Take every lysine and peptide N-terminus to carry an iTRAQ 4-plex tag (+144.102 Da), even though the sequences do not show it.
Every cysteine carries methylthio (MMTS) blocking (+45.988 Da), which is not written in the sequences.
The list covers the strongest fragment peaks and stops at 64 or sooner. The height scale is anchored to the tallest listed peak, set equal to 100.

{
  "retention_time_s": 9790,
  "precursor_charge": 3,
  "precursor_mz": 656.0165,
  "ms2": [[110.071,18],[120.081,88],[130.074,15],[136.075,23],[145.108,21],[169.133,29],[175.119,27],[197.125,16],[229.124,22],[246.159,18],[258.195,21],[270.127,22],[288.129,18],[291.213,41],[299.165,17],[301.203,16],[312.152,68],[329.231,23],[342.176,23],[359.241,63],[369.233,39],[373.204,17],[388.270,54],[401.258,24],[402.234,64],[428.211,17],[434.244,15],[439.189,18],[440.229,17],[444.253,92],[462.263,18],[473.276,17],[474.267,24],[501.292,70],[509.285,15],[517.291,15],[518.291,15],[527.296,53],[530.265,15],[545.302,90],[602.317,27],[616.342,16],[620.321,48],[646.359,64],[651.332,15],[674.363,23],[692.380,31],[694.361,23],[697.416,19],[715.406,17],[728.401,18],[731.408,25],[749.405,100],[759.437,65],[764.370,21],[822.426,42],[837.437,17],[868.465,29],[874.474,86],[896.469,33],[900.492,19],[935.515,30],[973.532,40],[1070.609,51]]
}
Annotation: immonium F 120.08; y1 175.12; y4-NH3^2 229.12; y2 246.16; b1 258.20; b2 329.23; y3 359.24; b3 444.25; y4 474.27; b4-H2O 527.30; b4 545.30; y6 646.36; b5-H2O 674.36; b5 692.38; b6 749.41; y7 759.44; y8 874.47; b7 896.47; y9 973.53
Peptide: LADTFGFPVDLTADIAR
Probability: 0.98
Mods: only the fixed ones; Elemental formula: C87[13C]3H140N21[15N]O27; Share of listed intensity explained: 45%; Bonds covered: 15 of 16; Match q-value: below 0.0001; Observed mass: 1965.028 Da

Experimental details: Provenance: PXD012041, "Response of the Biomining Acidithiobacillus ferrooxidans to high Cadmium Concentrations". Taxon: Acidithiobacillus ferrooxidans ATCC 53993. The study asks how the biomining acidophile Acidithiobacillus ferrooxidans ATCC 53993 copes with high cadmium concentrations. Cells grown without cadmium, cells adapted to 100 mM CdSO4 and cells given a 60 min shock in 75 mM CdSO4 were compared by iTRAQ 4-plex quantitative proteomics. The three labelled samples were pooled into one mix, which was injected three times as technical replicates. Cells washed, sonicated; proteins precipitated, reduced (TCEP), alkylated (MMTS), trypsin-digested, iTRAQ 4-plex labelled (114 control, 115 adapted 100 mM CdSO4, 116 75 mM CdSO4 shock), pooled; nanoLC C18 250 min gradient, TripleTOF 5600 IDA. Proteins were cut into peptides with trypsin. The mass spectrometer used for acquisition was TripleTOF 5600.